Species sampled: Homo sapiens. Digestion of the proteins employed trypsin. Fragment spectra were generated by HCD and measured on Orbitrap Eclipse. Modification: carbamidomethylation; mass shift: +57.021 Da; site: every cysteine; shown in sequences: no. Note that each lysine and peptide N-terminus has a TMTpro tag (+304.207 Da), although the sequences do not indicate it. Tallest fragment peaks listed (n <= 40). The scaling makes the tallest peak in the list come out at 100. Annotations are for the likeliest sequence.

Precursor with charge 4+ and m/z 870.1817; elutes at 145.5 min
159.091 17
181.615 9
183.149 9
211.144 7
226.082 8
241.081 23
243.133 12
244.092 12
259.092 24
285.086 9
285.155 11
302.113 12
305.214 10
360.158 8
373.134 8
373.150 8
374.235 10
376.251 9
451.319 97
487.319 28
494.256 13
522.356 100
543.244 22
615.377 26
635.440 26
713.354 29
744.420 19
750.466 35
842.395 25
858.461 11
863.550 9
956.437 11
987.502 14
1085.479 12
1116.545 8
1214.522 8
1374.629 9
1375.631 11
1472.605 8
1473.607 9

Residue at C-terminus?
Lysine, symbol K.

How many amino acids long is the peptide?
Length: 24 residues.

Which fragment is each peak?
451.319 = y1 | 522.356 = y2 | 635.440 = y3 | 750.466 = y4 | 863.550 = y5 | 713.354 = b3 | 842.395 = b4 | 956.437 = b5 | 1085.479 = b6 | 1214.522 = b7 | 1472.605 = b9 | 487.319 = b2-H3PO4 | 615.377 = b3-H3PO4 | 744.420 = b4-H3PO4 | 858.461 = b5-H3PO4 | 987.502 = b6-H3PO4 | 1116.545 = b7-H3PO4 | 1374.629 = b9-H3PO4 | 226.082 = int(EN-H2O) | 241.081 = int(EE-H2O) | 243.133 = int(EI) | 244.092 = int(EN) | 259.092 = int(EE) | 285.155 = int(IGN) | 302.113 = int(WD) | 360.158 = int(DML) | 373.134 = int(ENE) | 373.150 = int(AWD) | 159.091 = imm(W) | 305.214 = intact tag | 1375.631 = b9-H3PO4+i | 1473.607 = b9+i

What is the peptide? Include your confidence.
S[Phospho]LQENEEEEIGNLELAWDMLDLAK (very strong, 99%)

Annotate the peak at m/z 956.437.
That peak, m/z 956.437, is b5: the first 5 residues (SLQEN), charge 1+.

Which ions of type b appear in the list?
b3, b4, b5, b6, b7 and b9.